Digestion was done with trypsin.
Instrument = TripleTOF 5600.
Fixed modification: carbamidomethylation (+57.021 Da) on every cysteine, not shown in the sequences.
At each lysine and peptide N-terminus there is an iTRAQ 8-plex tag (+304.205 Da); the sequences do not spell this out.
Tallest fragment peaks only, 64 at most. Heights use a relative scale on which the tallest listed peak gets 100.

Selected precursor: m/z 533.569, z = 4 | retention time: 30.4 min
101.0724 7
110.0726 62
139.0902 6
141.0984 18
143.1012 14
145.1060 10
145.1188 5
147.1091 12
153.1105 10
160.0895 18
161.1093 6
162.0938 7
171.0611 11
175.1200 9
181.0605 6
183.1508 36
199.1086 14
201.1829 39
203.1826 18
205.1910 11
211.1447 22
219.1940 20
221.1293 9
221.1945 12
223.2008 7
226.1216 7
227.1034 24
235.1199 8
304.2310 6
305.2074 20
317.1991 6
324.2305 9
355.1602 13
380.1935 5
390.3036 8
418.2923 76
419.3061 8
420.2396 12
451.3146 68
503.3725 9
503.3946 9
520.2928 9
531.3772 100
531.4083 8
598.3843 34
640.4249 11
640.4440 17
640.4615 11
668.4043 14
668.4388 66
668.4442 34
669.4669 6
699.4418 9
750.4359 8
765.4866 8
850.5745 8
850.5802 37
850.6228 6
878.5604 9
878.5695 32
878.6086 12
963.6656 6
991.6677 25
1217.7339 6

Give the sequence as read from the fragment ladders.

The 4+ precursor at m/z 533.569 corresponds to a neutral mass of 2130.247 Da.

Beginning at water plus a proton (19.018), read the y ions from the C-terminus:
y1 451.3146: +432.2968 = K(+304.21)
y2 598.3843: +147.0697 = F
y3 699.4418: +101.0575 = T
Delta mass, final y ion to intact peptide (MH+): 1431.81 = an unassigned stretch

b series | from N-terminus | start H+ (1.007):
b1 418.2923: +417.2850 = L/I with the terminal +304.21
b2 531.3772: +113.0849 = L/I
b3 668.4388: +137.0616 = H
b4 765.4866: +97.0478 = P
b5 878.5695: +113.0829 = L/I
b6 991.6677: +113.0982 = L/I

Between the cleavages of b 991.6677 and y 699.4418, by the precursor mass: 441.15 = an unassigned stretch

Together the steps give LLHPLL<gap 441.15>TFK, with each open stretch written as its mass. L = Leu or Ile.

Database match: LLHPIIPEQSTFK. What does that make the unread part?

- PEQS: calculated 441.186, observed 441.15
Total: 2130.266 Da calculated, 2130.247 Da from the precursor.

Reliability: 0.90
Fragment assignments:
451.3146  y1+ +K
598.3843  y2+ +F
699.4418  y3+ +T
418.2923  b1+ +L
531.3772  b2+ +L
668.4388  b3+ +H
765.4866  b4+ +P
878.5695  b5+ +I
991.6677  b6+ +I
1217.7339  b8+ +PE
390.3036  a1+
503.3725  a2+
640.4440  a3+
850.5745  a5+
211.1447  int(PI)
355.1602  int(PEQ)
110.0726  H immonium